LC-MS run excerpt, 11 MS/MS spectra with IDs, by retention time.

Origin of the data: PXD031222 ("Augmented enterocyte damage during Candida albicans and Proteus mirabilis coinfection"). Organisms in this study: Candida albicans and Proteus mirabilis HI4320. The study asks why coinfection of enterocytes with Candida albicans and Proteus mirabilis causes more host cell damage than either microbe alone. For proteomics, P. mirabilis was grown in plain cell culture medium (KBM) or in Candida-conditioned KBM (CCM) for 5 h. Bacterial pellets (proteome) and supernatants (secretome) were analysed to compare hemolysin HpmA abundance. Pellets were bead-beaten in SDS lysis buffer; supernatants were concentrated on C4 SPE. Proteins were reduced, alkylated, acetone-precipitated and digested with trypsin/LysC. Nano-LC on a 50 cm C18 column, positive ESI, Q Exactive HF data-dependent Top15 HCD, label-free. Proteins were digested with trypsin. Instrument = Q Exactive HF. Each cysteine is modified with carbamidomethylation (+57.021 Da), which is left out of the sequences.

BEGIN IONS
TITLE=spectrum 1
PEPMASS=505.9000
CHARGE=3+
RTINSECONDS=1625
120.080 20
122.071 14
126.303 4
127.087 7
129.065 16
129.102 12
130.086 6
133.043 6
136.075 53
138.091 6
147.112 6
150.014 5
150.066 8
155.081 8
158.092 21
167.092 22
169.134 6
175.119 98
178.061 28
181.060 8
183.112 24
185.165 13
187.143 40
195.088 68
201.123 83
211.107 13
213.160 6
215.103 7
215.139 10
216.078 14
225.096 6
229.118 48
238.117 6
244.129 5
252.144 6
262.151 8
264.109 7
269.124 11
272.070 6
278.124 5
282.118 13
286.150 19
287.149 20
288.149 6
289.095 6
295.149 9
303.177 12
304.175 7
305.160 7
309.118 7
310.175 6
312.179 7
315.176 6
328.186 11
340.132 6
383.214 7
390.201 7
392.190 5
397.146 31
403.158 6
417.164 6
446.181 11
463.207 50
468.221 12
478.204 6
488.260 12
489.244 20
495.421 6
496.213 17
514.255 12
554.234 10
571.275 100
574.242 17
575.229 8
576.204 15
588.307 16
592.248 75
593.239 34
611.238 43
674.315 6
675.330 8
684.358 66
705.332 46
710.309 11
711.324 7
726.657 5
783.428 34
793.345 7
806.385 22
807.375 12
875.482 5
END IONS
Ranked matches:
  GHSDVDVTLECQR (secure, 99%)
Matched intensity: 38%
Backbone bonds with an ion: 11 of 12
Assignments:
Imm-C(cam) 133.043
y1-NH3 158.092
a2 167.092
y1 175.119
b2 195.088
b3-H2O 264.109
b3 282.118
y2-NH3 286.150
y2 303.177
b4 397.146
int(SDVD) 417.164
y3-NH3 446.181
y3 463.207
a5 468.221
b5-H2O 478.204
b5 496.213
y4-H2O 574.242
y4-NH3 575.229
y4 592.248
b6 611.238
y5 705.332
b7 710.309
b8-H2O 793.345
y6 806.385

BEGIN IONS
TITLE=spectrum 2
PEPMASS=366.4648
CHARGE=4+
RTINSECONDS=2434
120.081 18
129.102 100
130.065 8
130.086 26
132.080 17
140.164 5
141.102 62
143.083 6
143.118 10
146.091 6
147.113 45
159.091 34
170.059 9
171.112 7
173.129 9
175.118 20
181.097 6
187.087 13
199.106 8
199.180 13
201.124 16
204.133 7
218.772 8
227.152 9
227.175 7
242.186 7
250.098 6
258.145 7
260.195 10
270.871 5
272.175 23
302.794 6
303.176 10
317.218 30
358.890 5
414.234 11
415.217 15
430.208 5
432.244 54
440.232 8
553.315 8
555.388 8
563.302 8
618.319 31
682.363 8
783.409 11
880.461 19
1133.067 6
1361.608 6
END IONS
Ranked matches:
  ILDIKPTELHQR (probable, 90%)
Matched intensity: 13%
Backbone bonds with an ion: 8 of 11
Assignments:
y1 175.118
a2 199.180
b2 227.175
y2 303.176
y3 440.232
y4 553.315
y5 682.363
y6 783.409
y7 880.461

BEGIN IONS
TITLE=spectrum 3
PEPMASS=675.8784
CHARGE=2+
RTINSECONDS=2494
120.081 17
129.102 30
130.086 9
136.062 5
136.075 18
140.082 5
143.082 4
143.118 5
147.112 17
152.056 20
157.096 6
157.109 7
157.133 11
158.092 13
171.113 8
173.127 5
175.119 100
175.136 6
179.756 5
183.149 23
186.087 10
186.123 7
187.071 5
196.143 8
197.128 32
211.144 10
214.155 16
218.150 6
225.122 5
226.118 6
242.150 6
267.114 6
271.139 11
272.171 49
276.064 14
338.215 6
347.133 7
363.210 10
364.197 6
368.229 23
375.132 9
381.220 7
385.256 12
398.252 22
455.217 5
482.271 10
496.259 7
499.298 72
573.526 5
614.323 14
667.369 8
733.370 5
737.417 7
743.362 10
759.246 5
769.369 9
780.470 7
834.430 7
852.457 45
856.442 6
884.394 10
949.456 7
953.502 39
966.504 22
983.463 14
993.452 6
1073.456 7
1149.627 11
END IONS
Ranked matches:
  QLRPIEDNPLR (secure, 99%)
Matched intensity: 52%
Backbone bonds with an ion: 8 of 10
Assignments:
y1-H2O 157.109
y1-NH3 158.092
y1 175.119
int(PI-CO) 183.149
int(PI) 211.144
a2 214.155
b2-NH3 225.122
b2 242.150
y3-NH3 368.229
b3-NH3 381.220
y3 385.256
b3 398.252
y4-NH3 482.271
y4 499.298
y5 614.323
parent-NH3++ 667.369
b6 737.417
y6 743.362
b7-H2O 834.430
b7 852.457
y7 856.442
b8-NH3 949.456
y8 953.502
b8 966.504

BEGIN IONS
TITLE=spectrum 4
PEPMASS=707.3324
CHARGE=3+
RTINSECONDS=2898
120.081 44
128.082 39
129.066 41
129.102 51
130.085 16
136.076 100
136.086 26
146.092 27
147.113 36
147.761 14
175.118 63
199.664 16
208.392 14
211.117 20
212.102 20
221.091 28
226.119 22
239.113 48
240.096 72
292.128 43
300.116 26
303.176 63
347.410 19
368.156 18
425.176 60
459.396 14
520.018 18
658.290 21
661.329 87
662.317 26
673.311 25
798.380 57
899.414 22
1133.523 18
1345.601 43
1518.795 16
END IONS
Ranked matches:
  QQQGYAVPDSFTHGTAEQR (probable, 90%)
Matched intensity: 64%
Backbone bonds with an ion: 6 of 18
Assignments:
Imm-F 120.081
Imm-Y 136.076
y1 175.118
int(GY) 221.091
b2-H2O 239.113
b2-NH3 240.096
int(GYA) 292.128
int(PDS) 300.116
y2 303.176
b3-NH3 368.156
b4-NH3 425.176
b6-H2O 658.290
y6 661.329
y12++ 673.311
y7 798.380
y10 1133.523
y12 1345.601

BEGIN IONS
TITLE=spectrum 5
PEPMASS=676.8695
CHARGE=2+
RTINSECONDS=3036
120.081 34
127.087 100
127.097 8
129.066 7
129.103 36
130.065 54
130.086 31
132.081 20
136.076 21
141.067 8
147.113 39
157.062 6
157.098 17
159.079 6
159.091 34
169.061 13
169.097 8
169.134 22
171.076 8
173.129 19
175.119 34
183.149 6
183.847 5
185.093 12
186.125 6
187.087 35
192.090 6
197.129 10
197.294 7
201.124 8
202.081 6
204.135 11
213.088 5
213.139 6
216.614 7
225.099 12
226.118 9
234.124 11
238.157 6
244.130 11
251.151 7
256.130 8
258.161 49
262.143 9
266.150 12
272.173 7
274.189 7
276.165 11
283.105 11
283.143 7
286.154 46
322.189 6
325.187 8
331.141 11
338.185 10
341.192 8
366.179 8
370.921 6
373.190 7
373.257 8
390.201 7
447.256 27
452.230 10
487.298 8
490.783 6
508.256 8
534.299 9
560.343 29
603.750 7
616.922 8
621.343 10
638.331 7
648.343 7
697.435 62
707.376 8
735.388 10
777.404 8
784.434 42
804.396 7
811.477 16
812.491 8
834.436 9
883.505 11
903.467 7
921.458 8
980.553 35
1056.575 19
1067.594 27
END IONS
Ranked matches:
  VWSPVSHLNSVK (secure, 99%)
Matched intensity: 33%
Backbone bonds with an ion: 7 of 11
Assignments:
y1-H2O 129.103
y1-NH3 130.086
y1 147.113
Imm-W 159.091
a2 258.161
b2 286.154
int(SHL) 338.185
b3 373.190
y4 447.256
b4-H2O 452.230
y9++ 490.783
y10++ 534.299
y5 560.343
b6-H2O 638.331
y7 784.434
y8 883.505
y9 980.553
y10 1067.594

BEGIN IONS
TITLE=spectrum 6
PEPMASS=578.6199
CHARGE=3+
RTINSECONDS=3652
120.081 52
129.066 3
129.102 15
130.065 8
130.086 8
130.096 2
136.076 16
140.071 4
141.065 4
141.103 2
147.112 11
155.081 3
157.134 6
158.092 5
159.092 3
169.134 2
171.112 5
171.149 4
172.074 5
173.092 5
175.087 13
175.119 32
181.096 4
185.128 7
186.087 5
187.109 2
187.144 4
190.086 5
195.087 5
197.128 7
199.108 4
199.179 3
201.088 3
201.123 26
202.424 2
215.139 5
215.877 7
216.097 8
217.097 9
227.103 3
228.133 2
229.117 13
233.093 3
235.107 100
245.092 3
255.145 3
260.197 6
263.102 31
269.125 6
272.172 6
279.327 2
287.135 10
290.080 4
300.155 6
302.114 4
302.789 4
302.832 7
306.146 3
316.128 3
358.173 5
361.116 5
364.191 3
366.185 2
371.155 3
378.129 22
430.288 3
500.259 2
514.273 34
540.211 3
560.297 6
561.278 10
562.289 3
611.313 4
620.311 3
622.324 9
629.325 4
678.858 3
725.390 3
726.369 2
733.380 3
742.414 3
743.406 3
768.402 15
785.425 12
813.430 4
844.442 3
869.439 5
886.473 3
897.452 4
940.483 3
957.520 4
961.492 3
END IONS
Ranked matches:
  DFDIATNATPEEVRR (secure, 99%)
Matched intensity: 57%
Backbone bonds with an ion: 7 of 14
Assignments:
Imm-F 120.081
int(AT-H2O) 155.081
int(IA-CO) 157.134
y1-NH3 158.092
int(TP-CO) 171.112
int(AT) 173.092
y1 175.119
int(TP-H2O) 181.096
int(IA) 185.128
int(NA) 186.087
int(TP) 199.108
int(DI-CO) 201.123
int(TN) 216.097
int(PE) 227.103
int(DI) 229.117
a2 235.107
b2-H2O 245.092
b2 263.102
int(ATN-H2O) 269.125
int(ATN) 287.135
int(DIA) 300.155
int(ATNA) 358.173
b3 378.129
y3 430.288
int(PEEVR) 611.313
y11++ 622.324
y12++ 678.858
y6-NH3 768.402
y6 785.425
y7-NH3 869.439
y7 886.473
y8-NH3 940.483

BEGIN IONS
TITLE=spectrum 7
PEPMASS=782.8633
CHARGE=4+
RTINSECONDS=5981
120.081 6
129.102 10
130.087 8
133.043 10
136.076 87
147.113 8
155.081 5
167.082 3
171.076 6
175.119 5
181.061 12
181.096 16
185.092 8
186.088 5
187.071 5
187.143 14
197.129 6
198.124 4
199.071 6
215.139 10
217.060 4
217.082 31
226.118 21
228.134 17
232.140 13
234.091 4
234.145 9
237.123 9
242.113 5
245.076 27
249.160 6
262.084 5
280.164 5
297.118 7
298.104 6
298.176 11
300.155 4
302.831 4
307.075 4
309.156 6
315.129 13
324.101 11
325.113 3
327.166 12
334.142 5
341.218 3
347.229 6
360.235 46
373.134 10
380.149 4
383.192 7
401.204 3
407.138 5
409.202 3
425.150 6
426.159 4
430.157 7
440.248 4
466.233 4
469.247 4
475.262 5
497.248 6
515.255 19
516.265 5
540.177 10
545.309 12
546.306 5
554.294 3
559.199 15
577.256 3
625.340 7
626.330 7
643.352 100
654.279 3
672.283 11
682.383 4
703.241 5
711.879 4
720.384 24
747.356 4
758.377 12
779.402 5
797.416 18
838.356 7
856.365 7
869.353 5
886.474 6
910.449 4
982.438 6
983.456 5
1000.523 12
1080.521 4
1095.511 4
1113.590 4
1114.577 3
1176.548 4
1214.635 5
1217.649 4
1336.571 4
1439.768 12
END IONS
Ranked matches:
  DEQGEITTIYCTYDPQTLNKDPADGRK (probable, 90%)
Matched intensity: 68%
Backbone bonds with an ion: 16 of 26
Assignments:
y1-H2O 129.102
y1-NH3 130.087
Imm-C(cam) 133.043
Imm-Y 136.076
y1 147.113
int(QG) 186.088
int(GE) 187.071
int(IT-CO) 187.143
int(IT-H2O) 197.129
int(PQ-CO) 198.124
int(IT) 215.139
a2 217.082
int(PQ) 226.118
int(LN) 228.134
int(CT-CO) 234.091
b2 245.076
int(CT) 262.084
int(EQG-H2O) 297.118
int(GEI) 300.155
int(PQT-H2O) 309.156
int(EQG) 315.129
int(YC) 324.101
int(PQT) 327.166
y3 360.235
b3 373.134
int(GEIT) 401.204
int(YCT-H2O) 407.138
int(YCT) 425.150
b4 430.157
int(PQTL) 440.248
y4 475.262
int(PADGR) 497.248
int(CTYD) 540.177
y5 546.306
int(PQTLN) 554.294
b5 559.199
y6-H2O 625.340
y6-NH3 626.330
y6 643.352
b6-H2O 654.279
b6 672.283
y13-NH3++ 711.879
y13++ 720.384
y7 758.377
b8-H2O 856.365
y8 886.474
y9 1000.523
y10 1113.590
y11 1214.635
y13 1439.768

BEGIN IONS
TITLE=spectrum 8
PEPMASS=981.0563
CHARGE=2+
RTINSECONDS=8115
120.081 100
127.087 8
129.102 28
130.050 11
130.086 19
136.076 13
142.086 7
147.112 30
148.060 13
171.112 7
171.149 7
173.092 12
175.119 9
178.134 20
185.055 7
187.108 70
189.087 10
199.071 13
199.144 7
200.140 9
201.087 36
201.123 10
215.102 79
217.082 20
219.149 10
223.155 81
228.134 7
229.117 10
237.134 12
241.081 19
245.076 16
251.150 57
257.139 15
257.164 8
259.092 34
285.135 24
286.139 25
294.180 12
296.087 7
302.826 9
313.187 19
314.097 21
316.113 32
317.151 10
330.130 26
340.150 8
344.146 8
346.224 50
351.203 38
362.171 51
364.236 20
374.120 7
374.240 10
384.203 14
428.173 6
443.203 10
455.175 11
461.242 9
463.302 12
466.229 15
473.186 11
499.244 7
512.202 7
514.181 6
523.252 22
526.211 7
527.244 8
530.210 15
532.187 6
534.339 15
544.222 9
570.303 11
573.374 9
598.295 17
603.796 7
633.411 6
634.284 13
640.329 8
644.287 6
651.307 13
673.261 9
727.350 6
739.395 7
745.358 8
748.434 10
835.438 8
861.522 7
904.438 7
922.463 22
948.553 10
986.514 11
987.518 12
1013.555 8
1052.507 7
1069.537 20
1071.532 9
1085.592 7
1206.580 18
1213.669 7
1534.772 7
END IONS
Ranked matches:
  HILVAVDLSPESNVLVQK (secure, 99%)
Matched intensity: 25%
Backbone bonds with an ion: 10 of 17
Assignments:
y1-H2O 129.102
y1-NH3 130.086
y1 147.112
a2 223.155
b2 251.150
int(AVD) 286.139
b3-H2O 346.224
b3 364.236
y3 374.240
b4 463.302
int(PESNV) 527.244
b5 534.339
b6 633.411
int(PESNVL) 640.329
b7 748.434
b8 861.522
b9 948.553
y9 1013.555
y11 1213.669

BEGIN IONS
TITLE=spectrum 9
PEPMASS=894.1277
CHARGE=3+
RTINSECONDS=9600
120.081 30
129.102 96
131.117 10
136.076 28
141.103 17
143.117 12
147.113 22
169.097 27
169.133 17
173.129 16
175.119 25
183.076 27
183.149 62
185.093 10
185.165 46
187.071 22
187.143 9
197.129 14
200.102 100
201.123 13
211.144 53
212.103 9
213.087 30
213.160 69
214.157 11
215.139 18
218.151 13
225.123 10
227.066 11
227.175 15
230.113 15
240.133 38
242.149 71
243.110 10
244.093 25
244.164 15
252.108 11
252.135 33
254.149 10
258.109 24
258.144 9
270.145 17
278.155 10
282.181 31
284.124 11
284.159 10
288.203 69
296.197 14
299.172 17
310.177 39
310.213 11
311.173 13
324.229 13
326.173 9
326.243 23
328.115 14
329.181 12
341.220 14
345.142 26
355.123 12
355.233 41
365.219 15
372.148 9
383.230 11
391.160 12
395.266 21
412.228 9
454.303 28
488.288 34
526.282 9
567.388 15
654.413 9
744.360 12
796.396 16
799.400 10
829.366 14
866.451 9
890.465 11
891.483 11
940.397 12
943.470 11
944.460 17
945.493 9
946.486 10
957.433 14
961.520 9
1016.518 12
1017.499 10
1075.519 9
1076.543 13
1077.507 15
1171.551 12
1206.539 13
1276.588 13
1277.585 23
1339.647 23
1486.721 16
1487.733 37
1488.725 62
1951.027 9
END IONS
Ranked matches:
  VLLQLSLTETQDPATIQENFEKY (probable, 90%)
Matched intensity: 17%
Backbone bonds with an ion: 10 of 22
Assignments:
Imm-F 120.081
Imm-Y 136.076
a2 185.165
b2 213.160
y2 310.177
b3 326.243
b4 454.303
b5 567.388
b6 654.413
y6 829.366
y7-NH3 940.397
y7 957.433
y9 1171.551
y11 1339.647

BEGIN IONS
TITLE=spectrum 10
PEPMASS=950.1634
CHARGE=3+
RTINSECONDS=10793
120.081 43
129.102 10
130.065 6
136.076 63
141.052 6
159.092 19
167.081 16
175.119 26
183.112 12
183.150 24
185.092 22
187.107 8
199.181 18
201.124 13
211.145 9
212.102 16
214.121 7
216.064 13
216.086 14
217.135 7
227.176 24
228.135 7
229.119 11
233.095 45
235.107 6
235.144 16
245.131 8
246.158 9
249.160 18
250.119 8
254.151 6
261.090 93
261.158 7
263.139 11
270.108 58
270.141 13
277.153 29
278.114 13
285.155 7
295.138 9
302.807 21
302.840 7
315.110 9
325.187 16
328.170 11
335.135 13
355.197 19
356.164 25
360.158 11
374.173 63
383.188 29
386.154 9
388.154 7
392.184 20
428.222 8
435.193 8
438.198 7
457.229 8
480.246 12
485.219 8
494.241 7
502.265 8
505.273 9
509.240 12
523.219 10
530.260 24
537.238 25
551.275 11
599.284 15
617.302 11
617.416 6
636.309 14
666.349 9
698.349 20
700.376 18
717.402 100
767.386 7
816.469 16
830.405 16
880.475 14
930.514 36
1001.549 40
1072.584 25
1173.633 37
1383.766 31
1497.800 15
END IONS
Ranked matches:
  EMIYVPGDLFSVNPLTAANVPNLFAR (secure, 98%)
Matched intensity: 67%
Backbone bonds with an ion: 14 of 25
Assignments:
Imm-F 120.081
Imm-Y 136.076
y1 175.119
int(PL-CO) 183.150
int(SV) 187.107
int(DL-CO) 201.124
int(PL) 211.145
int(NP) 212.102
int(MI-CO) 217.135
int(NL) 228.135
int(DL) 229.119
a2 233.095
int(FS) 235.107
int(YV-CO) 235.144
int(MI) 245.131
y2 246.158
int(IY-CO) 249.160
int(VPG) 254.151
b2 261.090
int(LF) 261.158
int(YV) 263.139
int(PGD) 270.108
int(IY) 277.153
int(ANV) 285.155
int(NPL) 325.187
b3-H2O 356.164
b3 374.173
int(PGDL) 383.188
a4 509.240
int(PGDLF) 530.260
b4 537.238
b5 636.309
y6-NH3 700.376
y6 717.402
y7 816.469
y8 930.514
y9 1001.549
y10 1072.584
y11 1173.633
y13 1383.766
y14 1497.800

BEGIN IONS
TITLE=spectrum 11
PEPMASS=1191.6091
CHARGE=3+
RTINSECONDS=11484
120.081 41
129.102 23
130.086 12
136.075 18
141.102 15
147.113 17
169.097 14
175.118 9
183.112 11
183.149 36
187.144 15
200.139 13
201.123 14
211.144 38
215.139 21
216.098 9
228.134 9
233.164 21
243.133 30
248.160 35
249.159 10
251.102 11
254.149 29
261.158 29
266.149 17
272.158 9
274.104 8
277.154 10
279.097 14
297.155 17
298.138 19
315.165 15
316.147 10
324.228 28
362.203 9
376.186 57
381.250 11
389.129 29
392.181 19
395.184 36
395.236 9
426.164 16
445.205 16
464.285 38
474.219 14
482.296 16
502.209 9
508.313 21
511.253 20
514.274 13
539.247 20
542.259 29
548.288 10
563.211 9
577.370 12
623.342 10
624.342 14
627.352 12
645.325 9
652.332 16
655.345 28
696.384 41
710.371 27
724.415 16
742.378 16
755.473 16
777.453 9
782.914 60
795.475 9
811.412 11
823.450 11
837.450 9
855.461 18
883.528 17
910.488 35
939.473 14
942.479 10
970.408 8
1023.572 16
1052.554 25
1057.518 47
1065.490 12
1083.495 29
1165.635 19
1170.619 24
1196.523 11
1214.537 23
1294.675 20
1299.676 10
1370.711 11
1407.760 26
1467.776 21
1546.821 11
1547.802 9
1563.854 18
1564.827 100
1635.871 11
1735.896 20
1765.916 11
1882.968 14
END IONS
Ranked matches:
  LFDYLSDTGAMPLLGTIEAPPAEFLSLSDLFTK (secure, 99%)
Matched intensity: 52%
Backbone bonds with an ion: 20 of 32
Assignments:
Imm-F 120.081
y1-H2O 129.102
y1-NH3 130.086
Imm-Y 136.075
y1 147.113
a2 233.164
y2 248.160
int(LGT-H2O) 254.149
b2 261.158
int(APP) 266.149
int(LGT) 272.158
int(EAP) 298.138
int(PLL) 324.228
b3 376.186
int(PLLG) 381.250
int(DYL) 392.181
y3 395.236
int(FDY) 426.164
int(PAEF) 445.205
int(PLLGT) 482.296
y4 508.313
a4 511.253
b4 539.247
int(PPAEF) 542.259
y5 623.342
a5 624.342
int(PAEFLS) 645.325
b5 652.332
int(PPAEFL) 655.345
y6 710.371
y14++ 782.914
y7 823.450
y8 910.488
y9 1023.572
b10-H2O 1065.490
b10 1083.495
b11-H2O 1196.523
b11 1214.537
y11 1299.676
y12 1370.711
y13 1467.776
y14-H2O 1546.821
y14-NH3 1547.802
y14 1564.827
y15 1635.871
Probably co-isolated: SGEDIFGDGVLEILQDGFGFLR (2+), giving y1 175.118, b3 274.104, b4 389.129, y6 696.384, y7 811.412, y8 939.473, y9 1052.554, y10 1165.635, y11 1294.675, y12 1407.760, y14 1563.854, y16 1735.896, y17 1882.968